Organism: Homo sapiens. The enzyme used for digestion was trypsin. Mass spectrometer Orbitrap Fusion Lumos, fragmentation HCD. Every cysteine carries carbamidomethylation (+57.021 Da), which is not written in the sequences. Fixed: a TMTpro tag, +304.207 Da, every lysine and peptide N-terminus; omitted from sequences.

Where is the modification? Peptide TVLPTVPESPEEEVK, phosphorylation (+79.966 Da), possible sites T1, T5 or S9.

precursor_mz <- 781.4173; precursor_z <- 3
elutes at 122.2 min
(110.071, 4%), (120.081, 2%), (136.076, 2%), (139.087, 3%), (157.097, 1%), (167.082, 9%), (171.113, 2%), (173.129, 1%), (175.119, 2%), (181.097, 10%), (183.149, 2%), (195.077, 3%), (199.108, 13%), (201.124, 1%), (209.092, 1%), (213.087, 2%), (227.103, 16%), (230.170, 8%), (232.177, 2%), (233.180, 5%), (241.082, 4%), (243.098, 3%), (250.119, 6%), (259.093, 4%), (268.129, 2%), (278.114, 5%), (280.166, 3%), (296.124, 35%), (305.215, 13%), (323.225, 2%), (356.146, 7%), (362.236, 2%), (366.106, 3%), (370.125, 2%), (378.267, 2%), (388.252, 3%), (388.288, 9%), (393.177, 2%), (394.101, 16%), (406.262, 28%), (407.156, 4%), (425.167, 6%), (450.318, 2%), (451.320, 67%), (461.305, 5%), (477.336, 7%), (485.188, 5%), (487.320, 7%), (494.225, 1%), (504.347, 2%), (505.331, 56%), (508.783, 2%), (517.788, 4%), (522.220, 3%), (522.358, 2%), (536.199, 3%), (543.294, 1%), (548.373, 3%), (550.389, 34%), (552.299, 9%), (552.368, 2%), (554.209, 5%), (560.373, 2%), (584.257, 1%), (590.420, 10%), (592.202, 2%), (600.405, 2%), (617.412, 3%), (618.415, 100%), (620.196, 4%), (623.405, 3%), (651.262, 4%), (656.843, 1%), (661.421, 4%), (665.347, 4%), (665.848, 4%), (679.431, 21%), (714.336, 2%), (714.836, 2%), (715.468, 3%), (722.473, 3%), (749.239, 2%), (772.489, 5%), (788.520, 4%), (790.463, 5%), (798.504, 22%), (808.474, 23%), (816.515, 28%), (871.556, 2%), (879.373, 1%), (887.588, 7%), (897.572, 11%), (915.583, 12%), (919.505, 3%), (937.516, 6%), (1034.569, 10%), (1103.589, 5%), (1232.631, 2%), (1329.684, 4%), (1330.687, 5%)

Compatible with y9^2+ at 714.336, b5 at 816.515 and b6 at 915.583: S9. Not compatible: T5. S9 fits b2 at 505.331, b3 at 618.415 and b5 at 816.515; the alternative, T1, fails to. S9 is the site: TVLPTVPES[Phospho]PEEEVK.

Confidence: confident, 99%
Fragment ions:
m/z 171.113: int. PT-28
m/z 173.129: int. TV-28
m/z 181.097: int. PT-18
m/z 199.108: int. PT
m/z 201.124: int. TV
m/z 209.092: int. PE-18
m/z 227.103: int. PE
m/z 241.082: int. EE-18
m/z 259.093: int. EE
m/z 305.215: intact tag
m/z 356.146: int. PEE
m/z 378.267: a1
m/z 394.101: int. PES[Phospho]
m/z 406.262: b1
m/z 451.320: y1
m/z 477.336: a2
m/z 485.188: int. PEEE
m/z 487.320: b2-18
m/z 505.331: b2
m/z 508.783: y6-18^2+
m/z 517.788: y6^2+
m/z 550.389: y2
m/z 552.299: y7-98^2+
m/z 584.257: int. PEEEV
m/z 590.420: a3
m/z 600.405: b3-18
m/z 618.415: b3
m/z 620.196: int. PES[Phospho]PE
m/z 661.421: y3-18
m/z 665.347: y9-98^2+
m/z 665.848: y9-98^2+ isotope
m/z 679.431: y3
m/z 714.336: y9^2+
m/z 714.836: y9^2+ isotope
m/z 715.468: b4
m/z 749.239: int. PES[Phospho]PEE
m/z 788.520: a5
m/z 790.463: y4-18
m/z 798.504: b5-18
m/z 808.474: y4
m/z 816.515: b5
m/z 887.588: a6
m/z 897.572: b6-18
m/z 915.583: b6
m/z 919.505: y5-18
m/z 937.516: y5
m/z 1034.569: y6
m/z 1103.589: y7-98
m/z 1232.631: y8-98
m/z 1329.684: y9-98
m/z 1330.687: y9-98 isotope